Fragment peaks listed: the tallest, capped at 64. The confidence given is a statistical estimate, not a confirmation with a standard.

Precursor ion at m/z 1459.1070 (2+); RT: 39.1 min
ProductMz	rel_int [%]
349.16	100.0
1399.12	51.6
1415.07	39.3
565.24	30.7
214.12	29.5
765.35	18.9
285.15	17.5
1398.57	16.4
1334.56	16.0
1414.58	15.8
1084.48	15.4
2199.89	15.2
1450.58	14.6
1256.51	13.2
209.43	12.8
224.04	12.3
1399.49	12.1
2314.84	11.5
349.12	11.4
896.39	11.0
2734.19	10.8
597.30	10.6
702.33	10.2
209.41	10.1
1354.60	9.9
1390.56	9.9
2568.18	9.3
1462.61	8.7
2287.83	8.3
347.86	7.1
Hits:
1. NVAC(pam)KN(deam)GQTNC(pam)YQSYSTM(ox)SITDC(pam)R - moderate
2. NVAC(pam)KNGQTN(deam)C(pam)YQSYSTM(ox)SITDC(pam)R - very low
Protein: Ribonuclease pancreatic (RNASE1, P61823); Position in protein: 88-111
Marked peaks (first sequence): y_2 (349.16), y_4 (565.24), y_6 (765.35), b_2 (214.12), b_3 (285.15), b_6 (702.33), b_10-H2O (1084.48), p-NH3++ (1450.58)

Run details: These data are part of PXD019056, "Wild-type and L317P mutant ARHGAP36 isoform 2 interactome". organism=Mus musculus. Sample details: strain: NIH-3T3; material: fibroblast cells; treatment: retroviral transduction of ARHGAP36-LAP; time: 24 hours after transduction; medium: DMEM with 10% calf serum; extract: LAP tandem affinity purification (anti-GFP and S-protein beads), on-bead digest. Proteins were cut into peptides with trypsin.